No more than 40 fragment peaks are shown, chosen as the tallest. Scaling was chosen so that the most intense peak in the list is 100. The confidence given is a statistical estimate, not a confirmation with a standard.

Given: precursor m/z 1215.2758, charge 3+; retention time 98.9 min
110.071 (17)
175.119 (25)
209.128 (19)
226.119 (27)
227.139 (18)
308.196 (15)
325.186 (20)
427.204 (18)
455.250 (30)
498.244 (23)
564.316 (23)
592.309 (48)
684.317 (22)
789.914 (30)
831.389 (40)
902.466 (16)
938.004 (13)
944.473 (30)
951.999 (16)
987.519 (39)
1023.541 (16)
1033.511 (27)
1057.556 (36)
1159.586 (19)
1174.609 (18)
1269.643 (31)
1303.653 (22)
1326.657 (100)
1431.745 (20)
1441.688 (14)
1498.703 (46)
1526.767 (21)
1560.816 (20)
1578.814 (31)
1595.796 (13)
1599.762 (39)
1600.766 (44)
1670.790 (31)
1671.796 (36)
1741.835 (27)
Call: (+26.02)-VTVEHPDKLEEKFPQVAATGDGPDIIFWAHDR, probability 85% or none of these, probability 15%
Modifications: an acetaldehyde adduct on the N-terminus; Calculated monoisotopic mass: 3642.8107 Da; Bond coverage: 22 of 31; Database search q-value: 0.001; Source protein: Maltose/maltodextrin-binding periplasmic protein (malE, P0AEX9); Measured neutral mass: 3642.806 Da
Marked peaks:
110.071 (17) <imm H>
175.119 (25) <y(1)>
209.128 (19) <b(2)-H2O>
226.119 (27) <internal-PQ>
227.139 (18) <b(2)>
308.196 (15) <b(3)-H2O>
325.186 (20) <internal-PQV>
427.204 (18) <y(3)>
455.250 (30) <b(4)>
498.244 (23) <y(4)>
564.316 (23) <a(5)>
592.309 (48) <b(5)>
684.317 (22) <y(5)>
789.914 (30) <b(13)++>
831.389 (40) <y(6)>
902.466 (16) <b(15)++>
938.004 (13) <?>
944.473 (30) <y(7)>
951.999 (16) <b(16)++>
987.519 (39) <b(17)++>
1023.541 (16) <?>
1033.511 (27) <y(19)++>
1057.556 (36) <y(8)>
1159.586 (19) <b(21)++>
1174.609 (18) <b(10)>
1269.643 (31) <y(10)>
1303.653 (22) <b(11)>
1326.657 (100) <y(11)>
1431.745 (20) <b(12)>
1441.688 (14) <y(12)>
1498.703 (46) <y(13)>
1526.767 (21) <y(27)++>
1560.816 (20) <b(13)-H2O>
1578.814 (31) <b(13)>
1595.796 (13) <?>
1599.762 (39) <y(14)>
1600.766 (44) <y(14) isotope>
1670.790 (31) <y(15)>
1671.796 (36) <y(15) isotope>
1741.835 (27) <y(16)>

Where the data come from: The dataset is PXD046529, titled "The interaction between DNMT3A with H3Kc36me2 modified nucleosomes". Material from Homo sapiens was analysed. Experimental condition: material: recombinant DNMT3A1 (1-427) in complex with H3Kc36me2 nucleosomes; treatment: EDC/sulfo-NHS cross-linking; extract: gel bands above DNMT3A1 1-427, tryptic digest. Cleaved with trypsin. Spectrometer: Orbitrap Fusion Lumos.